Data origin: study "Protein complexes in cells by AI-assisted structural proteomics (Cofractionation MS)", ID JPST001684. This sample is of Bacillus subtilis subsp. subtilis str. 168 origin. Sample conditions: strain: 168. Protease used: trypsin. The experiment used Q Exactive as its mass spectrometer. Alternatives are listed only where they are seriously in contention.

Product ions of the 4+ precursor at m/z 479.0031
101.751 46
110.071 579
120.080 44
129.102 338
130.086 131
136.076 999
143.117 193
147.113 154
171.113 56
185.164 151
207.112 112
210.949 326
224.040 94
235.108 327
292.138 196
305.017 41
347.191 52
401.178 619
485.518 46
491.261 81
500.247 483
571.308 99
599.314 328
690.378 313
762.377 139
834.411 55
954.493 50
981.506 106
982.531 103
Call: REDVVYAVPGHPFVAEK 99%
Calculated mass: 1911.9843 Da | Precursor error: -0.5 ppm | Share of listed intensity explained: 84% | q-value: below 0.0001 | Observed mass: 1911.983 Da
Peak assignments:
mz,ion
110.071,Imm-H
120.080,Imm-F
129.102,y1-H2O
130.086,y1-NH3
136.076,Imm-Y
143.117,int. AV-CO
147.113,y1
171.113,int. AV
207.112,int. YA-CO
235.108,int. YA
292.138,int. PGH
347.191,y3
401.178,b3
491.261,y9++
500.247,b4
599.314,b5
690.378,y6
762.377,b6
981.506,y9